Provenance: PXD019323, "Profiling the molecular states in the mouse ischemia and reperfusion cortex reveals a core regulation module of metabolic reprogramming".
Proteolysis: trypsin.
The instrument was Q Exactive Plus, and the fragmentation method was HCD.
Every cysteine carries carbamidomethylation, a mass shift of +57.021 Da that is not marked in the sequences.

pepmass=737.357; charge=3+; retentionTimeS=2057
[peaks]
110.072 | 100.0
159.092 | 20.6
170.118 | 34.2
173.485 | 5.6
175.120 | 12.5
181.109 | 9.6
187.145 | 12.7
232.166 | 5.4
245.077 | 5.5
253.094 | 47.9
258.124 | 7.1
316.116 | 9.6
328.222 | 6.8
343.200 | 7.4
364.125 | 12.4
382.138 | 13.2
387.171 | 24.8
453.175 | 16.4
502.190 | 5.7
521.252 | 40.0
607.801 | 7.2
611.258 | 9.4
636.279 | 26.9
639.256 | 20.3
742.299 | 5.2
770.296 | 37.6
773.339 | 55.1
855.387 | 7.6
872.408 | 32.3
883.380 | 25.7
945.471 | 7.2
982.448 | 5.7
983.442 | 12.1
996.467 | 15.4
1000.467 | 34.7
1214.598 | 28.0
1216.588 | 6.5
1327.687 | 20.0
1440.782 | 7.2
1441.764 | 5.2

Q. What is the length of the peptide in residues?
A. It contains 17 residues.

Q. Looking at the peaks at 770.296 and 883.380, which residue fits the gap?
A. The step is 113.084; leucine or isoleucine (L/I) has residue mass 113.084 and matches it.

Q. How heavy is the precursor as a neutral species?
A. 2209.049 Da, the result of (m/z minus 1.00728) times 3.

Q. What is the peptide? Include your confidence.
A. HDEAWMILK(hib)QVHDTNMR, fairly confident, 90%

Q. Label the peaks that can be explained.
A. H immonium (110.07) | y6 (773.34) | b2 (253.09) | y4 (521.25) | b6 (770.30) | y8 (1000.47) | y7 (872.41) | y9 (1214.60) | y5 (636.28) | b7 (883.38) | y6^2+ (387.17) | W immonium (159.09) | b5 (639.26) | y10 (1327.69) | b4 (453.18) | b8 (996.47) | b3 (382.14) | y1 (175.12) | b3-H2O (364.13) | y8-NH3 (983.44) | internal-DEA (316.12) | a5 (611.26) | y7-NH3 (855.39) | internal-K(hib)Q (343.20) | y9^2+ (607.80) | internal-AW (258.12) | internal-LK(hib) (328.22) | y8-H2O (982.45) | internal-DE (245.08) | a6 (742.30)

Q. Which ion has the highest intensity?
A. The ion H immonium gives the peak at m/z 110.072; it corresponds to the immonium ion of histidine.

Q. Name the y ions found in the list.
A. y1, y4, y5, y6, y7, y8, y9 and y10.

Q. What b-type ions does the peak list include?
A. b2, b3, b4, b5, b6, b7 and b8.